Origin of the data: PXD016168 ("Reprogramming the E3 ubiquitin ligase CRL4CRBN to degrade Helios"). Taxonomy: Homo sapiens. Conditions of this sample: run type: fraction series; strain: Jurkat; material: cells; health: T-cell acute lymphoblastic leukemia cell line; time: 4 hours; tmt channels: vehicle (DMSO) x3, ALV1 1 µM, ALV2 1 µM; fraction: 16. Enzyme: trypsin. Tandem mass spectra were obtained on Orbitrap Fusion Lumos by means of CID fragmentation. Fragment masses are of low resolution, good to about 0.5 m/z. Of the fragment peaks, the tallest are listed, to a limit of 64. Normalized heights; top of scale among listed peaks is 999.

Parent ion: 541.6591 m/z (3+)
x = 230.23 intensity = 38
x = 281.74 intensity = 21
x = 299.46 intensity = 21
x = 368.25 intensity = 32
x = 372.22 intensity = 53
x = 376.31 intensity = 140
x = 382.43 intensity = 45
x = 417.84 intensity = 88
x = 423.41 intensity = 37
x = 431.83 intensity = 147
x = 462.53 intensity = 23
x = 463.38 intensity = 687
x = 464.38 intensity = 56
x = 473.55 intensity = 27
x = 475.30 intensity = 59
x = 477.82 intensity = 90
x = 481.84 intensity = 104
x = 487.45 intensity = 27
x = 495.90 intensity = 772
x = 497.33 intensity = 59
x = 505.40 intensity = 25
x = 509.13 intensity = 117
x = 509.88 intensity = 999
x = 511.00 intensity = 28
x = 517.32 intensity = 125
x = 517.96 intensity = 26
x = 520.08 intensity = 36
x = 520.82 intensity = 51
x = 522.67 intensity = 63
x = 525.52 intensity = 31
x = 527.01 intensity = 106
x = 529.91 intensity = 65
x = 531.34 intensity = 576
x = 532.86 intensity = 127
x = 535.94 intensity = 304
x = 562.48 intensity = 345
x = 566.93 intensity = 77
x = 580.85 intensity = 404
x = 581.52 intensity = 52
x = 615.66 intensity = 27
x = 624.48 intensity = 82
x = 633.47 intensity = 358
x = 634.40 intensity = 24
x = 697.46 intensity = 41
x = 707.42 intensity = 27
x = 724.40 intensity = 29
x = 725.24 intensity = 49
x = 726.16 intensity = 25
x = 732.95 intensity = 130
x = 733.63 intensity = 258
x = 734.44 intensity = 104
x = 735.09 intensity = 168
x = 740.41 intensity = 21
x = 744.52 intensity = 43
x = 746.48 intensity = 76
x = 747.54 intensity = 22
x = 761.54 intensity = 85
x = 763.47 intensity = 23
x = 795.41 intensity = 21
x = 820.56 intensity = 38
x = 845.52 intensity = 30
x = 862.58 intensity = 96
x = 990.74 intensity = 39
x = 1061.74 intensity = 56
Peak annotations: 281.74 y3++ | 376.31 y1 | 431.83 b5++ | 463.38 y2 | 464.38 y2 M+1 | 495.90 b6++ | 497.33 b2-H2O | 531.34 b7++ | 535.94 prec-H2O+++ | 562.48 y3 | 580.85 b8++ | 624.48 b9++ | 633.47 y4 | 634.40 y4 M+1 | 744.52 y5-NH3 | 746.48 b4-NH3 | 747.54 b4-NH3 M+1 | 761.54 y5 | 763.47 b4 | 845.52 b5-NH3 | 862.58 b5 | 1061.74 b7
Proposed peptides:
1) (tmt)-RETFVQAVSK(tmt), probability 0.99
Modifications: a TMT 6/10/11-plex tag on the N-terminus and a TMT 6/10/11-plex tag on K10
Formula: C67[13C]8H125N17[15N]2O20
Precursor mass error: -0.2 ppm
Explained intensity: 55%
Bond coverage: 6 of 9
From protein: Condensin-2 complex subunit G2 (NCAPG2, Q86XI2)
Measured neutral mass: 1621.955 Da
Residues whose order the peaks leave open: R1-F4